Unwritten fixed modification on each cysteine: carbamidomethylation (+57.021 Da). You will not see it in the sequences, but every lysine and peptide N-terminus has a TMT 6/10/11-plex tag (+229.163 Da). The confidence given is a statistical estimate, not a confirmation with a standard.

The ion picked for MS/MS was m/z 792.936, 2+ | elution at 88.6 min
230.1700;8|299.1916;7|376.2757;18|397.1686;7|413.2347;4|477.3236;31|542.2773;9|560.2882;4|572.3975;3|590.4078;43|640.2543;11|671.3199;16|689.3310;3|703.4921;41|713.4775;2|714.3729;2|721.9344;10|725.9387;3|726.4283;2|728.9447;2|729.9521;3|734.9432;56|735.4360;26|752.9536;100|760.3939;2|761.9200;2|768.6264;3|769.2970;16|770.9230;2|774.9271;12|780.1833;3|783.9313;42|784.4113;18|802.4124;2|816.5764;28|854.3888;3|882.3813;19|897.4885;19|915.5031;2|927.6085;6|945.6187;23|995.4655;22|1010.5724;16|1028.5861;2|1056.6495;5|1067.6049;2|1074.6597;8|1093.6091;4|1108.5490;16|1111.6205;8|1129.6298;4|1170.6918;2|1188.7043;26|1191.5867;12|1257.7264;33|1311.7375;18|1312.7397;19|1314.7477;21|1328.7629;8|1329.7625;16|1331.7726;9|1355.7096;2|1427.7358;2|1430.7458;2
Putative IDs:
1) S(ph)NEEIILTK - near certain, 99%
Modified residues: phosphorylation on S1
Intensity explained: 53%
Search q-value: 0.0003
From protein: Chloroquine resistance marker protein (PF3D7_1343800, C0H5G6)
Position in protein: 5470-5478
Taxon: Plasmodium falciparum
Fragment matches: 230.1700 = intact tag, 376.2757 = y1, 397.1686 = b1, 413.2347 = b2-H3PO4, 477.3236 = y2, 542.2773 = b3-H3PO4, 572.3975 = y3-H2O, 590.4078 = y3, 640.2543 = b3, 671.3199 = b4-H3PO4, 703.4921 = y4, 769.2970 = b4, 783.9313 = p-H2O^2, 816.5764 = y5, 854.3888 = a5, 882.3813 = b5, 897.4885 = b6-H3PO4, 927.6085 = y6-H2O, 945.6187 = y6, 995.4655 = b6, 1010.5724 = b7-H3PO4, 1056.6495 = y7-H2O, 1074.6597 = y7, 1108.5490 = b7, 1111.6205 = b8-H3PO4, 1170.6918 = y8-H2O, 1188.7043 = y8, 1191.5867 = b8-H2O

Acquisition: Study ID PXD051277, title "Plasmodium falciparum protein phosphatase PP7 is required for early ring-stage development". The sample derives from Plasmodium falciparum 3D7. Digestion enzyme: trypsin. Spectra were recorded on Orbitrap Eclipse using CID fragmentation.